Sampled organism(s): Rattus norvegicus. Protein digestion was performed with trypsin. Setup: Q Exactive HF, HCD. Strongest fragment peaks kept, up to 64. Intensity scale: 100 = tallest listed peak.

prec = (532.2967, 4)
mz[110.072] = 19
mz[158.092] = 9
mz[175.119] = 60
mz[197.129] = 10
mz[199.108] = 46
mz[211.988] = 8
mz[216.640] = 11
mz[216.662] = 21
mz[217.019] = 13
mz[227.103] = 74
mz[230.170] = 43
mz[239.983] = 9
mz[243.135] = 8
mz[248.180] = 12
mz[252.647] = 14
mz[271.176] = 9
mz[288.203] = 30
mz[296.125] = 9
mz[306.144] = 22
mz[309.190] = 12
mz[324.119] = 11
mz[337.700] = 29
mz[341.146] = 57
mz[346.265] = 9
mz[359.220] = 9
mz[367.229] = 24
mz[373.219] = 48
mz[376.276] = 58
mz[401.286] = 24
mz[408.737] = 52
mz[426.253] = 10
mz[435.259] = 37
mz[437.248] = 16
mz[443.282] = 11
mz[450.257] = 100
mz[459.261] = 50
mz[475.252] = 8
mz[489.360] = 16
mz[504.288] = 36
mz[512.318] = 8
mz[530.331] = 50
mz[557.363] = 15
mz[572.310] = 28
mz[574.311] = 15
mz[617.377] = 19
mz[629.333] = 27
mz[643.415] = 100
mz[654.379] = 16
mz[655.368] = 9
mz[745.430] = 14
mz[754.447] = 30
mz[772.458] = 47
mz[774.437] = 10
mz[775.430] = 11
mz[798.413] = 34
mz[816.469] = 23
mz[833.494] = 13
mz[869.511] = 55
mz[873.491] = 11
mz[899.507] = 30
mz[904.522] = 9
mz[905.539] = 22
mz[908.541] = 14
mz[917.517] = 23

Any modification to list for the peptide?
Yes. To report: a TMT 6/10/11-plex tag on the N-terminus.

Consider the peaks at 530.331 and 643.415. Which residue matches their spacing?
The interval measures 113.084 and matches leucine or isoleucine (L/I), residue mass 113.084.

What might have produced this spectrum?
(tmt)-HHLGAATPENPEIELLR (prob. 99%)

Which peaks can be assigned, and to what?
y1 +R 175.119 | y2 +L 288.203 | y3 +L 401.286 | y4 +E 530.331 | y5 +I 643.415 | y6 +E 772.458 | y7 +P 869.511 | y7^2 435.259 | b1 +(tmt)-H 367.229 | b2 +H 504.288 | b2^2 252.647 | b3 +L 617.377 | b3^2 309.190 | b4^2 +G 337.700 | b5 +A 745.430 | b5^2 373.219 | b6 +A 816.469 | b6^2 408.737 | b7 +T 917.517 | b7^2 459.261 | b9^2 +PE 572.310 | b10^2 +N 629.333 | y1-NH3 158.092 | y2-NH3 271.176 | y4-H2O 512.318 | y6-H2O 754.447 | y7-H2O^2 426.253 | b7-H2O 899.507 | b7-H2O^2 450.257 | int(TP) 199.108 | int(PE) 227.103 | int(EI) 243.135 | int(PEN) 341.146 | immonium H 110.072 | intact tag 230.170

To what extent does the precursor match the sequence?
Calc. m/z 532.2943, error +4.4 ppm.

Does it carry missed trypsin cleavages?
No missed sites.

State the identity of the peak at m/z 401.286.
For m/z 401.286, the assignment is y3: the last 3 residues (LLR), charge 1+.

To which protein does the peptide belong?
RCG31143 (Mycbp, A6IS38), residues 50 to 66.